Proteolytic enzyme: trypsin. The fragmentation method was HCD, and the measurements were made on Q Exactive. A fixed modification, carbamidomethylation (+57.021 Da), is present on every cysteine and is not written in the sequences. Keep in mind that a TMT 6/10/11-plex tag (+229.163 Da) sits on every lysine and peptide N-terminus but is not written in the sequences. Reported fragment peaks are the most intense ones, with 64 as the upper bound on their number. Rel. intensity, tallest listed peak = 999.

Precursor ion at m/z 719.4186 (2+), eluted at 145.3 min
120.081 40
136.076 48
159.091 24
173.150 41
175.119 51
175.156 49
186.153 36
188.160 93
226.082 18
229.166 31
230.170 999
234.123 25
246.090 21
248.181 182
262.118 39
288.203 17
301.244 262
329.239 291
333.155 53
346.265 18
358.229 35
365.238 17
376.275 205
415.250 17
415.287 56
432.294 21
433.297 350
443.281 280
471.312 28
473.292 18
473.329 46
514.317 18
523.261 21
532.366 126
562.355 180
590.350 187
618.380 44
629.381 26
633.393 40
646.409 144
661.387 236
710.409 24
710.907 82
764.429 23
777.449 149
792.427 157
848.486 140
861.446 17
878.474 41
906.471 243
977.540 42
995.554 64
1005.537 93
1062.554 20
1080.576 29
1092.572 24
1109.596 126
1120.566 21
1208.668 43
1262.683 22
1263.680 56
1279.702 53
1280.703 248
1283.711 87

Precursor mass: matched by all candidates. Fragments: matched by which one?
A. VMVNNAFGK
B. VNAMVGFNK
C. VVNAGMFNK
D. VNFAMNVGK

D fits best.

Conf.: very strong
Fragment assignments:
* 376.275 = y1
* 433.297 = y2
* 532.366 = y3
* 646.409 = y4
* 777.449 = y5
* 848.486 = y6
* 995.554 = y7
* 1109.596 = y8
* 329.239 = b1
* 443.281 = b2
* 590.350 = b3
* 661.387 = b4
* 792.427 = b5
* 906.471 = b6
* 1005.537 = b7
* 1062.554 = b8
* 629.381 = y4-NH3
* 1092.572 = y8-NH3
* 301.244 = a1
* 415.287 = a2
* 562.355 = a3
* 633.393 = a4
* 764.429 = a5
* 878.474 = a6
* 977.540 = a7
* 710.409 = p-H2O 2+
* 710.907 = p-NH3 2+
* 234.123 = int NF-CO
* 246.090 = int MN
* 262.118 = int NF
* 333.155 = int NFA
* 120.081 = F immonium
* 230.170 = cleaved tag